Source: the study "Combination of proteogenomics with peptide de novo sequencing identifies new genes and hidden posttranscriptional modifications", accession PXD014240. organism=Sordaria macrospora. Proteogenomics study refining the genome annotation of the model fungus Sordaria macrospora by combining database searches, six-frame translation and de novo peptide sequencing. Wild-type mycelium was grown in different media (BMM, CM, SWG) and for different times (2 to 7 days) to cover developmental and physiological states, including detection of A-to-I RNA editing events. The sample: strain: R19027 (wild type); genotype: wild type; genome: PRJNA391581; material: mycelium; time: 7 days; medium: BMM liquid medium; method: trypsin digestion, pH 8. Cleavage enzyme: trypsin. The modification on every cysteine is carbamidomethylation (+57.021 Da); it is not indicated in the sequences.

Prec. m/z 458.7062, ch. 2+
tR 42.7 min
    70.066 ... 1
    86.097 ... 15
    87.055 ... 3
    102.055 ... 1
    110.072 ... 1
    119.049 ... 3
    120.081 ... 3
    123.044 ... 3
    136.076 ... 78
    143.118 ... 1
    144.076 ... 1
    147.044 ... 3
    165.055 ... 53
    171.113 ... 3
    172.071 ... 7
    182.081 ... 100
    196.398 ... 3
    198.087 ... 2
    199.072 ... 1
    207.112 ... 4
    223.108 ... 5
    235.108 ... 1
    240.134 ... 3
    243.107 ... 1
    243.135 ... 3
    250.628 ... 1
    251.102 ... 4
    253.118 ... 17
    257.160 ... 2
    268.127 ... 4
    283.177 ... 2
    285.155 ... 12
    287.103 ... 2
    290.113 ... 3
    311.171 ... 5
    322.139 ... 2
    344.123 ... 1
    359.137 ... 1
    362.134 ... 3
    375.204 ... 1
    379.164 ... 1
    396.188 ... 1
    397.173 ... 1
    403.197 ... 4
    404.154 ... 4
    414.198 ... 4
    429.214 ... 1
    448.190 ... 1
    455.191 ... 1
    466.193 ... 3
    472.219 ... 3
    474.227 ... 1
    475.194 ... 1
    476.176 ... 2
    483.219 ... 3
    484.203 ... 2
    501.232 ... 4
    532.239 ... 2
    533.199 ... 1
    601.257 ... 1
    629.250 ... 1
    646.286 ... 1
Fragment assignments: 182.08 = y1 | 136.08 = immonium Y | 253.12 = y2 | 86.10 = immonium L/I | 285.16 = b3 | 172.07 = b2 | 223.11 = SY-28 internal | 268.13 = b3-17 | 251.10 = SY internal | 414.20 = b4 | 501.23 = b5 | 171.11 = GL internal | 483.22 = b5-18 | 87.06 = a1 | 243.14 = LE internal | 322.14 = SYA internal | 257.16 = a3 | 484.20 = b5-17 | 397.17 = b4-17 | 235.11 = y2-18 | 396.19 = b4-18 | 143.12 = GL-28 internal | 144.08 = a2 | 102.06 = immonium E | 646.29 = b6-18
Hits:
* NGLESYAY, 0.99
PTMs: none
Elemental formula: C41H57N9O15
Precursor mass error: +0.5 ppm
Share of listed intensity explained: 68%
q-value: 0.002
Specificity: one end was not made by the enzyme
Order not shown by the fragments: N1-G2